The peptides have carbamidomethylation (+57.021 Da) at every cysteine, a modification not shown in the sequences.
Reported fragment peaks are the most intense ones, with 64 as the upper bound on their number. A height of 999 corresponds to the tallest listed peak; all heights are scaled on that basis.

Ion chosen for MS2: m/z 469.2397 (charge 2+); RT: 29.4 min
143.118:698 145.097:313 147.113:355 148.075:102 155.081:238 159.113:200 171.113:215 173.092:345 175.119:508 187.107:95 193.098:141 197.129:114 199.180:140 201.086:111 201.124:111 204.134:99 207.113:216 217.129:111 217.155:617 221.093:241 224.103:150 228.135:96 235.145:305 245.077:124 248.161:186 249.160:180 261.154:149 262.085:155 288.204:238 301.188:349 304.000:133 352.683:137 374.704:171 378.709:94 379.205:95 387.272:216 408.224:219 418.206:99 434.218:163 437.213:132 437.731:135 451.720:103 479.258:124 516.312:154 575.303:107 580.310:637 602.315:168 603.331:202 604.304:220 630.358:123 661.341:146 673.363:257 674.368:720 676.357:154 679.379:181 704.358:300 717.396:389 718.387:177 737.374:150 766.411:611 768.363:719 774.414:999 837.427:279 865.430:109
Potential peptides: {"YGSNEVLR": "99%"}
PTMs: none | Chemical formula: C40H64N12O14 | Explained intensity: 20% | Cleavages seen: 7 of 7
Peak assignments:
m/z 175.119: y1
m/z 193.098: a2
m/z 221.093: b2
m/z 288.204: y2
m/z 378.709: y7-18^2
m/z 387.272: y3
m/z 516.312: y4
m/z 630.358: y5
m/z 717.396: y6
m/z 774.414: y7
Further peaks fit a co-eluting peptide: ATSVTAFNK, charge 2, m/z 469.75; its peaks: y1 147.113, b2 173.092, y2 261.154, y3 408.224, y5 580.310, y6 679.379, y7 766.411

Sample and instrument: The biological source of the sample is Bos taurus. Recorded for this sample: material: hypothalamic arcuate nucleus. Proteolysis: trypsin. Setup: Q Exactive HF, HCD.